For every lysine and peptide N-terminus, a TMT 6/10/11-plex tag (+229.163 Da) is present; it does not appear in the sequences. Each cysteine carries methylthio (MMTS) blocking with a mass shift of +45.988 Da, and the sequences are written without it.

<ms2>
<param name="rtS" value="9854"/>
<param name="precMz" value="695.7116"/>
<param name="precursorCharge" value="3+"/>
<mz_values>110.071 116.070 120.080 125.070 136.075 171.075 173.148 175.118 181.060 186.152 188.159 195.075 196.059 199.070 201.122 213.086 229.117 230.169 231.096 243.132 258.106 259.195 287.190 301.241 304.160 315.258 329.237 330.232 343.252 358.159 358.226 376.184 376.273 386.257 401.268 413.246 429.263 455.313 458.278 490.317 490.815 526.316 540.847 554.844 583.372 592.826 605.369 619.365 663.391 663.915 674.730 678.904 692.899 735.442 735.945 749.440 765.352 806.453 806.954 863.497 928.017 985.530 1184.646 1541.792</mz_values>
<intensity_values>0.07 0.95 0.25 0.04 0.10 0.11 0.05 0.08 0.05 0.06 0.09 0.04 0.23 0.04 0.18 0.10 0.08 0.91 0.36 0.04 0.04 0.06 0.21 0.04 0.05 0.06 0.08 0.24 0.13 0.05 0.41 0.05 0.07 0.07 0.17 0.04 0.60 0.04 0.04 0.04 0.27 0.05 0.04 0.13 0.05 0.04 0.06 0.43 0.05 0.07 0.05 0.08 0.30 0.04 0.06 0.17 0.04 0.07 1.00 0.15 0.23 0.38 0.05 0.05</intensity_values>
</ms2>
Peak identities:
y(1)+	116.070
y(2)+	231.096
b(1)+	287.190
b(2)+	358.226
b(3)+	429.263
b(4)+	526.316
b(6)++	490.815
b(7)++	554.844
b(8)++	619.365
b(9)++	692.899
b(10)++	749.440
b(11)++	806.954
b(12)++	863.497
b(13)++	928.017
b(14)++	985.530
y(2)-H2O+	213.086
y(11)-H2O+	1541.792
a(1)+	259.195
a(2)+	330.232
a(3)+	401.268
int LD-CO	201.122
int LD	229.117
int IE	243.132
int QE	258.106
int DIE	358.159
int FLD	376.184
int PK	455.313
int PKQ	583.372
imm(F)	120.080
cleaved tag	230.169
What it could be: {"GAAPPKQEFLDIEDP": "99%"}
Matched intensity: 78%
Cleavages seen: 13 of 14
Precursor neutral mass: 2084.113 Da

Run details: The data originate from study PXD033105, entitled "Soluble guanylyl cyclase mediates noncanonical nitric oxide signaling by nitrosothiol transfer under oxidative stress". Species listed for the study: Mus musculus and Rattus norvegicus. Proteins were subjected to digestion with trypsin. Instrument used: Q Exactive HF.